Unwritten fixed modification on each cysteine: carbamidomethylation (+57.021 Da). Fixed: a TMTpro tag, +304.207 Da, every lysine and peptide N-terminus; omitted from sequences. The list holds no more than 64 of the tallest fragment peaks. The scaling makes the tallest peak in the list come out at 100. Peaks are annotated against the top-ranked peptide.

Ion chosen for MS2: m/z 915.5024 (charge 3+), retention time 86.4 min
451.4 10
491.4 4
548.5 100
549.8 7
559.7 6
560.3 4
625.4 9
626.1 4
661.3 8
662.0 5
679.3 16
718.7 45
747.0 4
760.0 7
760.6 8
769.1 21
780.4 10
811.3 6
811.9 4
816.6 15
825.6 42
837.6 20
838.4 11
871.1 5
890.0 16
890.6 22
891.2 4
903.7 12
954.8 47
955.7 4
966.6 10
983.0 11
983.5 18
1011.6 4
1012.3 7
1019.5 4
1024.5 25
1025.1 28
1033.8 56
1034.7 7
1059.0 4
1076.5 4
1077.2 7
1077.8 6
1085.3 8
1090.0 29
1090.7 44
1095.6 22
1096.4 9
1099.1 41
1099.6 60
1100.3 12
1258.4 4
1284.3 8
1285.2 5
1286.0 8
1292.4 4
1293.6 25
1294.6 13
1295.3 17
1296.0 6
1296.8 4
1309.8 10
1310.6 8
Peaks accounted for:
  451.4 y1 +K
  548.5 y2 +P
  679.3 y3 +M
  780.4 y4 +T
  837.6 y5 +G
  966.6 y6 +E
  1095.6 y7 +E
  1309.8 y9 +TI
  491.4 b3 2+ +KLM
  625.4 b5 2+ +HM
  718.7 b7 2+ +AD
  769.1 b8 2+ +T
  825.6 b9 2+ +I
  890.0 b10 2+ +E
  954.8 b11 2+ +E
  983.0 b12 2+ +G
  1033.8 b13 2+ +T
  1099.1 b14 2+ +M
  816.6 b9-H2O 2+
  1024.5 b13-H2O 2+
  1090.0 b14-H2O 2+
  838.4 y5 isotope
  1096.4 y7 isotope
  1310.6 y9 isotope
Proposed peptide: KLMHMADTIEEGTMPK
Confidence in the match: 0.99
Other candidates: none
Modifications: only the fixed ones; Molecular formula: C101[13C]21H205N23[15N]6O34S3; Backbone bonds with an ion: 11 of 15; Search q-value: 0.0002; Source protein: Guanine nucleotide-binding protein G(t) subunit alpha-1 (Gnat1, P20612); Protein's organism: Mus musculus; Neutral mass: 2743.485 Da; Residues whose order the peaks leave open: K1-M3, H4-M5, A6-D7

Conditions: organism=Mus musculus. Half retinas extracted in methanol:acetonitrile:water, protein pellets resolubilized, reduced, alkylated, trypsin digested, C18 cleaned, TMTpro 16-plex labelled with pooled carrier; nanoLC 180 min on Orbitrap Eclipse with FAIMS, SPS MS3 real-time search, positive mode. Conditions of this sample: material: retina; mixed conditions: nine mouse strains at 4, 12 and 18 months, both sexes, plus pooled carrier channel. Cleaved with trypsin. Recorded with CID fragmentation (instrument: Orbitrap Eclipse). Fragment masses are of low resolution, good to about 0.5 m/z.